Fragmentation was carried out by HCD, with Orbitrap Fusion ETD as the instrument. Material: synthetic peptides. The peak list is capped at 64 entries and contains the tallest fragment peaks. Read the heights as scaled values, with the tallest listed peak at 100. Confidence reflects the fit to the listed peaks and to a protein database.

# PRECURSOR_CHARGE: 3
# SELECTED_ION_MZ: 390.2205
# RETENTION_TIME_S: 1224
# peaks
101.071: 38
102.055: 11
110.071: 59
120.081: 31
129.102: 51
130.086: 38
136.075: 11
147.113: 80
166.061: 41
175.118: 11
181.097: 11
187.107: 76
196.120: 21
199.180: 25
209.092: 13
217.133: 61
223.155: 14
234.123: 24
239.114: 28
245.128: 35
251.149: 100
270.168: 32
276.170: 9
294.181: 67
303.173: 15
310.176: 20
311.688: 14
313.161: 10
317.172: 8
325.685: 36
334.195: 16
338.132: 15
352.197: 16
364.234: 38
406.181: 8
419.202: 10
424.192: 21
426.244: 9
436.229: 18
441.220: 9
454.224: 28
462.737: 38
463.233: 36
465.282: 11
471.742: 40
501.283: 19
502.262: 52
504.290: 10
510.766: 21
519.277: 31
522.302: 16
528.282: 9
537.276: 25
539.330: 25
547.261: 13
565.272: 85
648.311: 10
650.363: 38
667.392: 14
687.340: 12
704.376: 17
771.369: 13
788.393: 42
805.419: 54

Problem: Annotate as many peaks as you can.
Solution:
- 101.07: Q immonium
- 110.07: H immonium
- 120.08: F immonium
- 129.10: y1-H2O
- 130.09: y1-NH3
- 147.11: y1
- 196.12: y3++
- 199.18: a2
- 217.13: int. PF-CO
- 223.16: int. IH-CO
- 239.11: int. HT
- 245.13: int. PF
- 251.15: int. IH
- 276.17: y2-H2O
- 294.18: y2
- 317.17: b6-NH3++
- 325.69: b6++
- 352.20: int. IHT
- 364.23: b3
- 424.19: int. HTGQ
- 462.74: y8-H2O++
- 463.23: y8-NH3++
- 465.28: b4
- 471.74: y8++
- 501.28: y4-H2O
- 502.26: y4-NH3
- 504.29: b5-H2O
- 522.30: b5
- 528.28: y9++
- 650.36: b6
- 687.34: y6-NH3
- 704.38: y6
- 788.39: y7-NH3
- 805.42: y7

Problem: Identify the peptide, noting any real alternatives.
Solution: IIHTGQQPFK
Reliability: 99%